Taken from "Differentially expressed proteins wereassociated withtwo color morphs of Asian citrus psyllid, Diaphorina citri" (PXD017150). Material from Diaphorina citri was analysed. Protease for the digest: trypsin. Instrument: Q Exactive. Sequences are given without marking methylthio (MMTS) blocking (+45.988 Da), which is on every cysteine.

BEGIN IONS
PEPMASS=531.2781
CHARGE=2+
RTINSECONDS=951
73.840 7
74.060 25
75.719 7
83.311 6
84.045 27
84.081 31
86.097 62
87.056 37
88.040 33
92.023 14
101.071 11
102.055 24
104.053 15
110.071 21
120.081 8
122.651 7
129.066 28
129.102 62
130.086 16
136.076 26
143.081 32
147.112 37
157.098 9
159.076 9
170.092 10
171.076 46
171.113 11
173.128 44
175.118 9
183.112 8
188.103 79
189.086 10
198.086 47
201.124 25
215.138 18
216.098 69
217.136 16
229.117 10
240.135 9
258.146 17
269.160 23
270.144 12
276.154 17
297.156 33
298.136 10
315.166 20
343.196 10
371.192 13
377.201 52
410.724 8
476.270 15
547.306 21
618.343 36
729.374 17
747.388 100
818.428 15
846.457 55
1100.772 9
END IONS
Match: NTVEAAVTEK (99%)
PTMs: none | Precursor error: +1.5 ppm | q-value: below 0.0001 | Observed mass: 1060.542 Da | Order not shown by the fragments: N1-T2
Matched peaks: 74.060 [immonium T], 84.045 [immonium E-18], 84.081 [immonium K-17], 87.056 [a1], 102.055 [immonium E], 129.102 [y1-18], 130.086 [y1-17], 143.081 [internal AA], 147.112 [y1], 171.113 [internal AV], 173.128 [internal TV-28], 183.112 [internal TV-18], 188.103 [a2], 198.086 [b2-18], 201.124 [internal TV], 216.098 [b2], 229.117 [internal VE], 258.146 [y2-18], 276.154 [y2], 297.156 [b3-18], 298.136 [b3-17], 315.166 [b3], 343.196 [internal AAVT], 371.192 [internal VEAA], 377.201 [y3], 476.270 [y4], 547.306 [y5], 618.343 [y6], 729.374 [y7-18], 747.388 [y7], 846.457 [y8]